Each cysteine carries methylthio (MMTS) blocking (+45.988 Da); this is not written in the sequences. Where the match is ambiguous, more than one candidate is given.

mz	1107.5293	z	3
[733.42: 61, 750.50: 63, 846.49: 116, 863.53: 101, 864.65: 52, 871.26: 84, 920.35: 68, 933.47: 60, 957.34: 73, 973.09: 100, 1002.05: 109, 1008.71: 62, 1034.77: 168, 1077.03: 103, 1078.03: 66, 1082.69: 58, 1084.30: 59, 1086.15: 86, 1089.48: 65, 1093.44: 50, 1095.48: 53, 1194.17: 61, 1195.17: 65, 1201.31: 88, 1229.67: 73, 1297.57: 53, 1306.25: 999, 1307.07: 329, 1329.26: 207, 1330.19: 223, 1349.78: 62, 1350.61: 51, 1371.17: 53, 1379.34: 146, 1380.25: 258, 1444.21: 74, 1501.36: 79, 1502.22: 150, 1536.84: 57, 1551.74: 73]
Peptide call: AFVDEFPLCVHLVSFEHEQLSSEALEAAR isolated at M+1
Confidence: very likely, 85%
Matched intensity: 42%; Backbone bonds with an ion: 10 of 28; Source protein: Large ribosomal subunit protein uL16 (BEMITA_LOCUS2339, A0A9P0A2R8); Residues: 41-69; Measured neutral mass: 3319.566 Da (M+1 peak); Order not fixed by the main ion series: A1-F2, V3-D4, P7-L8, C9-V10, L12-L20, S22-E26, A27-R29
Peak annotations: 846.49 is y8, 933.47 is y9, 1008.71 is y18++, 1077.03 is y19++, 1201.31 is y21++, 1306.25 is y23++, 871.26 is y23+++, 920.35 is y24+++, 1444.21 is y25++, 1034.77 is y27+++, 1194.17 is b20++, 1002.05 is b26+++

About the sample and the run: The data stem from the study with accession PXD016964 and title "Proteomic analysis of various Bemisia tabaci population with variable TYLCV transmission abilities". Species: Bemisia tabaci. Recorded for this sample: material: whole adult insects; medium: cotton seedlings. The digestion used trypsin. What were the spectra measured on? LTQ Orbitrap Velos. Fragment m/z values are accurate only to about 0.5.